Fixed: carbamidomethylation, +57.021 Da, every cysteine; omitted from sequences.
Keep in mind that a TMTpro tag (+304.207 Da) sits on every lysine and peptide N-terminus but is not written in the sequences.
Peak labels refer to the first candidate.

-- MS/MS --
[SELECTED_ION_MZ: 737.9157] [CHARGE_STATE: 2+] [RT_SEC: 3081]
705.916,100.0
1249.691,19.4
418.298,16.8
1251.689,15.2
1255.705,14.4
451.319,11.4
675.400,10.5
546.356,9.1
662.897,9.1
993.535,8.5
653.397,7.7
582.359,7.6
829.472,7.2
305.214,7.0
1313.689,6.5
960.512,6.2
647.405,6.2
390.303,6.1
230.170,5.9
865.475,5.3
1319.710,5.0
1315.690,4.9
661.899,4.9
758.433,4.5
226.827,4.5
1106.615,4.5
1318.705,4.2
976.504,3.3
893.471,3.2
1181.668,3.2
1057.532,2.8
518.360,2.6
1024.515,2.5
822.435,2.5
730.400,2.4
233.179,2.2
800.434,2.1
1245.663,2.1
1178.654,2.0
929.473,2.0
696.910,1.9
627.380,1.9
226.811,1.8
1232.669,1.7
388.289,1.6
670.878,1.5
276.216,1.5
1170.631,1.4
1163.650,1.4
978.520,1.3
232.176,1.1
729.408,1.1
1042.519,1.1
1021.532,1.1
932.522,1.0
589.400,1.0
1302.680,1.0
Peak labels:
451.319 → y1
582.359 → y2
653.397 → y3
800.434 → y4
929.473 → y5
1057.532 → y6
418.298 → b1
546.356 → b2
675.400 → b3
822.435 → b4
893.471 → b5
1024.515 → b6
993.535 → y6-CH4SO
758.433 → b4-CH4SO
829.472 → b5-CH4SO
960.512 → b6-CH4SO
390.303 → a1
518.360 → a2
647.405 → a3
865.475 → a5
705.916 → precursor-CH4SO^2+
729.408 → precursor-NH3^2+
305.214 → cleaved tag
Putative IDs: {"LQEM(ox)AMK": 0.99}
PTMs: oxidation on M4
Formula: C51[13C]14H113N11[15N]4O18S2
Monoisotopic mass: 1473.8181 Da
Error: -0.8 ppm
Cleavages seen: 6 of 6
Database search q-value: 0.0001
Protein: Peptidyl-prolyl cis-trans isomerase (fkpA, Q6MK44)
Protein positions: 83-89
Neutral mass: 1473.817 Da

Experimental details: Origin (species): Bdellovibrio bacteriovorus HD100. Experimental condition: strain: HD100 and K-12 MG1655; material: cell pellet; genotype: wild type; medium: Ca/HEPES buffer. Digest: trypsin. MS instrument: Orbitrap Fusion Lumos.